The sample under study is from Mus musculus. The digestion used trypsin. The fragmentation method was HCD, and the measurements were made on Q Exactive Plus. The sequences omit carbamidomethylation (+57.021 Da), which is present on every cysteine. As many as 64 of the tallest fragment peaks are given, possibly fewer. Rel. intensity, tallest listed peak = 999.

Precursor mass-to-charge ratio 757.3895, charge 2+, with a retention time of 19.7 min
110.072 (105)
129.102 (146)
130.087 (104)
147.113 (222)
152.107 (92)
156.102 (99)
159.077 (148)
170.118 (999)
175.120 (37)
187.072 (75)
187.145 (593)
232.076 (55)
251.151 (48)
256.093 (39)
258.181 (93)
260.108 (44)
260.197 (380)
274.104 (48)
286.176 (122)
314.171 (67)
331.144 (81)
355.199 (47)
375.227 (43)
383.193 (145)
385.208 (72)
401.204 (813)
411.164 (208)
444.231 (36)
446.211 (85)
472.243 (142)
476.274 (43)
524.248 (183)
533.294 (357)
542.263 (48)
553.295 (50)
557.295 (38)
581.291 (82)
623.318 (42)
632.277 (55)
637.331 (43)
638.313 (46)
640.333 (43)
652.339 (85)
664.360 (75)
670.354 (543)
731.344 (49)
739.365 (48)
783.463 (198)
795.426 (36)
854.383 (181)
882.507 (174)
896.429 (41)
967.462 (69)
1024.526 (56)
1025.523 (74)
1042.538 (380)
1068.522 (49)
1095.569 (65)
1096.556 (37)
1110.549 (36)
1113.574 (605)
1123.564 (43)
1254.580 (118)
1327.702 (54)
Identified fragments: 147.113 y(1) | 260.197 y(2) | 375.227 y(3) | 476.274 y(4) | 533.294 y(5) | 670.354 y(6) | 882.507 y(8) | 1042.538 y(9) | 1113.574 y(10) | 557.295 y(10)++ | 1327.702 y(11) | 664.360 y(11)++ | 187.072 b(2) | 401.204 b(3) | 472.243 b(4) | 632.277 b(5) | 731.344 b(6) | 1254.580 b(11) | 129.102 y(1)-H2O | 130.087 y(1)-NH3 | 652.339 y(6)-H2O | 1024.526 y(9)-H2O | 1025.523 y(9)-NH3 | 1095.569 y(10)-H2O | 1096.556 y(10)-NH3 | 383.193 b(3)-H2O | 159.077 a(2) | 232.076 internal AC | 251.151 internal IH | 256.093 internal GTD-H2O | 258.181 internal AK(hib)-CO | 260.108 internal CV | 274.104 internal GTD | 286.176 internal AK(hib) | 331.144 internal ACV | 411.164 internal HGTD | 444.231 internal ACVI | 446.211 internal K(hib)AC | 110.072 imm. H
Putative peptide: DAK(hib)ACVIHGTDLK
Confidence: probable, 90%
Close rivals: none
Modified residues: hydroxyisobutyrylation on K3
Elemental formula: C64H108N18O22S
Theoretical neutral mass: 1512.7606 Da
Error: +2.5 ppm
Matched intensity: 65%
Cleavages seen: 11 of 12
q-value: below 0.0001
From protein: Sodium/potassium-transporting ATPase subunit alpha-3 (Atp1a3, Q6PIC6)
Organism: Mus musculus